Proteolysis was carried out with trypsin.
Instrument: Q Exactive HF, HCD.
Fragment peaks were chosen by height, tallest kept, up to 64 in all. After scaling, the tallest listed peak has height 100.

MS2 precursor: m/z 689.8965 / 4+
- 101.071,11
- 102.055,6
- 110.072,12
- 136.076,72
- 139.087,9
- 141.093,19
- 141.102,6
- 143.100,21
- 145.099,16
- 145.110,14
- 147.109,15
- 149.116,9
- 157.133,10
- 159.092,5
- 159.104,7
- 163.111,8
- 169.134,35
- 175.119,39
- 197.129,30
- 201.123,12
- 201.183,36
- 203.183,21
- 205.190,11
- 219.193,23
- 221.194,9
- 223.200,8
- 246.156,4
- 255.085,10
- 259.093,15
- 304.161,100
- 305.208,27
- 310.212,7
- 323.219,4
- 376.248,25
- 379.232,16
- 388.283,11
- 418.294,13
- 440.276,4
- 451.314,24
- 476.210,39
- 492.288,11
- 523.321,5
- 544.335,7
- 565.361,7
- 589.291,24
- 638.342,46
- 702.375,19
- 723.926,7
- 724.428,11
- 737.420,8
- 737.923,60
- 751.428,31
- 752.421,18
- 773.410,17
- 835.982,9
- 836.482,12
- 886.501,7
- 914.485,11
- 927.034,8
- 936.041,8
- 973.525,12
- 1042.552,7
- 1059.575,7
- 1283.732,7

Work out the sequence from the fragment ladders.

Precursor at m/z 689.8965 and 4+, hence neutral mass 2755.557 Da.

For the y series, read from the C-terminus and start from water plus a proton (19.018):
y1 175.119: +156.101 = R
y2 304.161: +129.042 = E
y4 476.210: +172.049 = a gap, perhaps D + G
y5 589.291: +113.081 = L/I
y6 702.375: +113.084 = L/I
y7 773.410: +71.035 = A
y8 886.501: +113.091 = L/I
y9 973.525: +87.024 = S
Subtracting the last y ion from MH+: 1783.04 = a stretch that the mass alone does not identify

b series, N-terminal end first, starting from the mass of a proton (1.007):
b1 376.248: +375.241 = A with the terminal +304.21
b2 523.321: +147.073 = F
b3 638.342: +115.021 = D
b4 751.428: +113.086 = L/I
b5 914.485: +163.057 = Y
b6 1042.552: +128.067 = Q

Joining the ladders at b 1042.552 and y 973.525: 741.49 = a stretch that the mass alone does not identify

Reading, N- to C-terminus: [+304.2054]-AFDLYQ[741.49]SLALL[172.049]ER (unresolved stretches are given as masses). Each L may be isoleucine.

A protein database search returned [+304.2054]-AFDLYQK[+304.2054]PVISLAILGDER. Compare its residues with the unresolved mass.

K[+304.2054]PVI weighs 741.506, for the gap of 741.49.
GD weighs 172.048, for the gap of 172.049.
Calculated mass 2755.573 Da; observed 2755.557 Da.

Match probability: 0.99
Ion assignments:
  101.071 Imm-Q
  102.055 Imm-E
  136.076 Imm-Y
  169.134 int PV-CO
  175.119 y1
  197.129 int PV
  201.123 int IS
  304.161 y2
  305.208 intact tag
  310.212 int PVI
  376.248 b1
  476.210 y4
  523.321 b2
  589.291 y5
  638.342 b3
  702.375 y6
  724.428 int YQK[+304.2054]
  737.923 b7^2
  751.428 b4
  773.410 y7
  835.982 b9^2
  836.482 b9^2+i
  886.501 y8
  914.485 b5
  927.034 b11-H2O^2
  936.041 b11^2
  973.525 y9
  1042.552 b6